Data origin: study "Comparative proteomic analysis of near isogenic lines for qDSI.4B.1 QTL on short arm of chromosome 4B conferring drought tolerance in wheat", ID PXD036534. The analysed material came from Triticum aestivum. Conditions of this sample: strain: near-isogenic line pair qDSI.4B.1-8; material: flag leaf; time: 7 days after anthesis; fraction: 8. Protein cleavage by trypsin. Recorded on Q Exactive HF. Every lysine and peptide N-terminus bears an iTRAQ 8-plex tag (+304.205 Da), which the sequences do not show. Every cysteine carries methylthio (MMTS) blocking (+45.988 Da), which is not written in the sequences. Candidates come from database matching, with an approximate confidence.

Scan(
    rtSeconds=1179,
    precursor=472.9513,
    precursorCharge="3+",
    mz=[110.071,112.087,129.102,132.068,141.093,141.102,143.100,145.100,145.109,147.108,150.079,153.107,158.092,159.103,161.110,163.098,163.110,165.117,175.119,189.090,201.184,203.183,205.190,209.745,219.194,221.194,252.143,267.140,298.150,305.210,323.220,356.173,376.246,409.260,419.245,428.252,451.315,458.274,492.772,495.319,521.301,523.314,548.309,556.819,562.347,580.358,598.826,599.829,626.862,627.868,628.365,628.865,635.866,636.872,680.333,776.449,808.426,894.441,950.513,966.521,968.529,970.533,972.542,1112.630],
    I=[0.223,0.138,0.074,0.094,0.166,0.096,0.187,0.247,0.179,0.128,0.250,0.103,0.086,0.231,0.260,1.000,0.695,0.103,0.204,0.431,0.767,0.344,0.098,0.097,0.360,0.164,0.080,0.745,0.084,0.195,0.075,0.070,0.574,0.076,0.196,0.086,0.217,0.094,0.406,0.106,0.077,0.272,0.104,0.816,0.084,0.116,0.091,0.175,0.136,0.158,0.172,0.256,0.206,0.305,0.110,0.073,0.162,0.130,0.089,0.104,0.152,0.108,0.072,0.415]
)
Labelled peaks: y1 +K (451.315), y2 +E (580.358), y6 2+ (521.301), b1 +A (376.246), b2 +F (523.314), b5 2+ +TGR (419.245), b6 +E (966.521), y2-H2O (562.347), y4-NH3 (776.449), a2 (495.319), imm R-NH3 (112.087), whole tag (305.210)
Best hit: AFTGREK
Posterior probability: 90%
Modified residues: only the fixed ones; Calculated mass: 1415.8346 Da; Precursor error: -1.8 ppm; Bonds covered: 4 of 6; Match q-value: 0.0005; Residues the ladder does not order: T3-R5